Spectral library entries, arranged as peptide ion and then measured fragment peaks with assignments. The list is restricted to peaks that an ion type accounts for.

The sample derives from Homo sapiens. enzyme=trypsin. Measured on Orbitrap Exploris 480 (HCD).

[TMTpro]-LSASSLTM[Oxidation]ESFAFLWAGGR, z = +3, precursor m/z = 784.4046
120.08 (733) = imm F
158.09 (116) = y(1)-NH3
159.09 (266) = imm W
175.12 (268) = y(1)
249.09 (214) = int TM[Oxidation]
277.08 (221) = int M[Oxidation]E
289.16 (388) = y(3)
305.21 (252) = intact tag
360.20 (494) = y(4)
378.13 (142) = int TM[Oxidation]E
390.30 (112) = a(1)
418.30 (479) = b(1)
505.33 (213) = b(2)
529.25 (110) = y(5)-NH3
546.28 (618) = y(5)
548.37 (121) = a(3)
576.37 (396) = b(3)
645.39 (164) = b(4)-H2O
659.36 (453) = y(6)
663.40 (641) = b(4)
722.43 (116) = a(5)
732.42 (567) = b(5)-H2O
750.43 (1000) = b(5)
806.43 (835) = y(7)
835.52 (238) = a(6)
845.50 (353) = b(6)-H2O
863.51 (742) = b(6)
877.47 (807) = y(8)
946.55 (261) = b(7)-H2O
964.56 (463) = b(7)
1024.53 (670) = y(9)
1111.57 (579) = y(10)
1240.61 (411) = y(11)
1323.65 (182) = y(12)-CH4SO
Estimated confidence: near certain, 99%

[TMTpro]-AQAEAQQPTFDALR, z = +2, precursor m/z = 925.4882
112.09 (103) = imm R-NH3
120.08 (198) = imm F
158.09 (113) = y(1)-NH3
175.12 (664) = y(1)
226.12 (80) = int QP
271.18 (116) = y(2)-NH3
305.21 (304) = intact tag
348.26 (200) = a(1)
359.24 (1000) = y(3)
376.25 (556) = b(1)
504.31 (319) = b(2)
532.24 (82) = int PTFDA
575.35 (215) = b(3)
704.39 (338) = b(4)
775.43 (326) = b(5)
802.41 (91) = y(7)-NH3
819.43 (505) = y(7)
903.48 (390) = b(6)
916.48 (106) = p-H2O 2+
916.98 (343) = p-NH3 2+
947.49 (154) = y(8)
1003.55 (93) = a(7)
1031.54 (464) = b(7)
1075.56 (130) = y(9)
1146.59 (579) = y(10)
1275.63 (282) = y(11)
1346.67 (346) = y(12)
1456.71 (94) = y(13)-H2O
1457.71 (139) = y(13)-NH3
1474.72 (392) = y(13)
1491.74 (113) = b(11)
Estimated confidence: near certain, 99%

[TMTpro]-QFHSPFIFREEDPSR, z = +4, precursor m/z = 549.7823
110.07 (1000) = imm H
120.08 (491) = imm F
157.10 (57) = int SP-CO
158.09 (50) = y(1)-NH3
175.12 (276) = y(1)
185.09 (45) = int SP
217.13 (54) = int PF-CO
245.13 (77) = int PF
305.21 (260) = intact tag
332.16 (33) = int SPF
341.19 (82) = y(3)-H2O
342.18 (86) = y(3)-NH3
359.20 (922) = y(3)
402.72 (146) = b(4) 2+
405.28 (42) = a(1)
433.27 (405) = b(1)
545.28 (51) = p-H2O 4+
552.34 (136) = a(2)
574.79 (76) = y(9) 2+
580.34 (496) = b(2)
648.32 (46) = y(10) 2+
696.85 (195) = y(11) 2+
717.40 (31) = b(3)
732.31 (36) = y(6)
740.36 (151) = y(12) 2+
1018.46 (64) = y(8)-NH3
1131.54 (45) = y(9)-NH3
Estimated confidence: near certain, 99%

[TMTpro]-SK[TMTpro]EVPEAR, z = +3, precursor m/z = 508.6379
112.09 (83) = imm R-NH3
158.09 (117) = y(1)-NH3
175.12 (534) = y(1)
229.13 (86) = y(2)-NH3
246.16 (1000) = y(2)
305.21 (276) = intact tag
455.22 (106) = y(4)-NH3
472.25 (212) = y(4)
477.30 (284) = b(3) 2+
526.83 (238) = b(4) 2+
571.32 (229) = y(5)
639.88 (244) = b(6) 2+
675.39 (77) = b(7) 2+
700.36 (52) = y(6)
Estimated confidence: near certain, 98%

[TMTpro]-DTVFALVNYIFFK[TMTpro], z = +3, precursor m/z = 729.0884
120.08 (396) = imm F
136.08 (181) = imm Y
157.13 (22) = int AL-CO
185.13 (15) = int AL
185.16 (33) = int LV-CO
213.16 (30) = int LV
214.12 (66) = int VN
219.11 (21) = int FA
249.16 (31) = int YI-CO
250.12 (106) = int NY-CO
277.15 (10) = int YI
278.11 (52) = int NY
305.21 (35) = intact tag
327.20 (40) = int LVN
332.20 (11) = int FAL
377.18 (30) = int VNY
391.20 (34) = int NYI
451.32 (318) = y(1)
521.29 (68) = b(2)
592.36 (34) = a(3)
598.39 (373) = y(2)
602.35 (15) = b(3)-H2O
620.36 (414) = b(3)
739.43 (26) = a(4)
745.46 (532) = y(3)
767.42 (366) = b(4)
810.47 (38) = a(5)
838.46 (1000) = b(5)
858.54 (140) = y(4)
923.55 (33) = a(6)
951.55 (424) = b(6)
1021.60 (24) = y(5)
1050.61 (80) = b(7)
1135.64 (28) = y(6)
1164.66 (57) = b(8)
Estimated confidence: near certain, 99%